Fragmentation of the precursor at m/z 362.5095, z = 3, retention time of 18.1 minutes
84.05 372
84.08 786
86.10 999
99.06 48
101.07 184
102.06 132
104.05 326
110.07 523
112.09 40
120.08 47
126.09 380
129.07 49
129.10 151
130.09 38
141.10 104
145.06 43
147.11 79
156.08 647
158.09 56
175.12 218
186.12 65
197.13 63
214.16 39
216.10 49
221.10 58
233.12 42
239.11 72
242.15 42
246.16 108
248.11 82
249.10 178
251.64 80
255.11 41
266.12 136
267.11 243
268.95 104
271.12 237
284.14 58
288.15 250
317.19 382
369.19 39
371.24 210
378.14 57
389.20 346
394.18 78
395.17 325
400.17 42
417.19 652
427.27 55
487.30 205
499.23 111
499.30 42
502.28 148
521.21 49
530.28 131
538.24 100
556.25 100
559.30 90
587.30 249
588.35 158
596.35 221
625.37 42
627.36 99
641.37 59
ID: MRELGSQQH (confidence 0.99)
Calculated monoisotopic mass: 1084.5084 Da; Error: -1.6 ppm; Bonds covered: 6 of 8; Protein's organism: Schistosoma mansoni; Precursor neutral mass: 1084.507 Da; Order not fixed by the main ion series: M1-R2, S6-Q7
Assignments: 156.08 = y1+ | 284.14 = y2+ | 499.23 = y4+ | 556.25 = y5+ | 288.15 = b2+ | 417.19 = b3+ | 530.28 = b4+ | 587.30 = b5+ | 266.12 = y2-H2O+ | 267.11 = y2-NH3+ | 394.18 = y3-H2O+ | 395.17 = y3-NH3+ | 538.24 = y5-H2O+ | 271.12 = b2-NH3+ | 400.17 = b3-NH3+ | 389.20 = a3+ | 502.28 = a4+ | 559.30 = a5+ | 145.06 = int. GS | 216.10 = int. SQ | 84.05 = imm. E-H2O | 86.10 = imm. L/I | 101.07 = imm. Q | 102.06 = imm. E | 104.05 = imm. M | 110.07 = imm. H | 112.09 = imm. R-NH3

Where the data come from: The analysed material came from Schistosoma mansoni. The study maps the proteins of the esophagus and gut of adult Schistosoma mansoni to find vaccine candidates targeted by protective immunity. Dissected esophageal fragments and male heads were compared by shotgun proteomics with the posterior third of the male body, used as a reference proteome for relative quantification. Experimental condition: material: esophageal fragment; time: adult, 45 days after mouse infection. Proteins were proteolysed with trypsin.